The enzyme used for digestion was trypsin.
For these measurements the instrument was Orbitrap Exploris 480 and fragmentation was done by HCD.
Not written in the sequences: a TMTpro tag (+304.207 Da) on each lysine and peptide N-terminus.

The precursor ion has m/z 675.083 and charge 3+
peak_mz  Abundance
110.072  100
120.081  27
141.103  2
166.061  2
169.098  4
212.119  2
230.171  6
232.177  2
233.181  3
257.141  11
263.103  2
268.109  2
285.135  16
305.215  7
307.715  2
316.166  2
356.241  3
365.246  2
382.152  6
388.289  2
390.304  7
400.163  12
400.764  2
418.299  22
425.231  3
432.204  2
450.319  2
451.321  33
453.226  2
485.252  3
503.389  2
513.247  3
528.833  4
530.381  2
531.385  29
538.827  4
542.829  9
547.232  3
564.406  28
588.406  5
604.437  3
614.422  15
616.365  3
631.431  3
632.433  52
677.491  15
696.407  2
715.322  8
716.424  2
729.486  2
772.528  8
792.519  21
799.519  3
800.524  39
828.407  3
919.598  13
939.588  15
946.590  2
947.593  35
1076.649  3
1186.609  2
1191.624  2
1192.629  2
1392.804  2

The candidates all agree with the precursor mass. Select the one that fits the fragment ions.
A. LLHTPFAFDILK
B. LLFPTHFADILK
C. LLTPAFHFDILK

The peptide is LLTPAFHFDILK (C). Matches among the b and y ions: 9 for A, 7 for B and 16 for C.

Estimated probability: 99%
Identified fragments: y1 at 451.321; y2 at 564.406; y3 at 677.491; y4 at 792.519; y5 at 939.588; y6 at 1076.649; y6++ at 538.827; y9++ at 696.407; b1 at 418.299; b2 at 531.385; b3 at 632.433; b4 at 729.486; b5 at 800.524; b6 at 947.593; b7++ at 542.829; b8++ at 616.365; b3-H2O at 614.422; a1 at 390.304; a2 at 503.389; a3 at 604.437; a5 at 772.528; a6 at 919.598; int PA-CO at 141.103; int PA at 169.098; int FH-CO at 257.141; int FD at 263.103; int FH at 285.135; int PAF at 316.166; int HFD at 400.163; int FHF at 432.204; int PAFH at 453.226; int HFDI at 513.247; int FHFD at 547.232; int PAFHFD at 715.322; immonium H at 110.072; immonium F at 120.081; intact tag at 305.215